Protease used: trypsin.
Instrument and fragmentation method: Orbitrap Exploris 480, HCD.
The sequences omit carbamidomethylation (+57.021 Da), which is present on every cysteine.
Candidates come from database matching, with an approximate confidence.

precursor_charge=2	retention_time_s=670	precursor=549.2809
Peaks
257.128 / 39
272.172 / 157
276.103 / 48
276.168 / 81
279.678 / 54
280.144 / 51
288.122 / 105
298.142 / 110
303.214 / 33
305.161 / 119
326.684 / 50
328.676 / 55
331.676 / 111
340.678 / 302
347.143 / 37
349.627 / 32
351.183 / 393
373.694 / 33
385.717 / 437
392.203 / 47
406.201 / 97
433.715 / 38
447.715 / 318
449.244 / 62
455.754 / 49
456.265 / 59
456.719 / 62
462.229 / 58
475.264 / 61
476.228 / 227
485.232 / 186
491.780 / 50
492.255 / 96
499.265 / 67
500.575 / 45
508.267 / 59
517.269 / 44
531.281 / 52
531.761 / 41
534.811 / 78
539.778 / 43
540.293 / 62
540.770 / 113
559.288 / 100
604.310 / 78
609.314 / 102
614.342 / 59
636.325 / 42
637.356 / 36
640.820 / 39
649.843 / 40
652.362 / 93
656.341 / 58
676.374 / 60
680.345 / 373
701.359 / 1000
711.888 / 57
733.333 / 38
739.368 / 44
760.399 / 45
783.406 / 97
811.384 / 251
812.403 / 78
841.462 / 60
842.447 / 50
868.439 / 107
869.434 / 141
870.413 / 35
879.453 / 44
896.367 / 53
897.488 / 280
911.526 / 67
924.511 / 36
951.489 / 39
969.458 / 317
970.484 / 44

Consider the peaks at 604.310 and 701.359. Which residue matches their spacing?
Spacing 97.049 -> proline (P), residue mass 97.053.

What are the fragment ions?
276.168 y(2) | 298.142 b(3) | 351.183 y(6)++ | 392.203 y(7)-NH3++ | 449.244 y(8)++ | 475.264 y(4) | 540.770 parent-NH3++ | 604.310 y(5) | 701.359 y(6) | 783.406 y(7)-NH3 | 897.488 y(8)

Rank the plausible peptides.
AEPVPEAQTR (99%)

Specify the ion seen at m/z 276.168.
The peak at m/z 276.168 belongs to y(2), i.e. the last 2 residues (TR), charge 1+.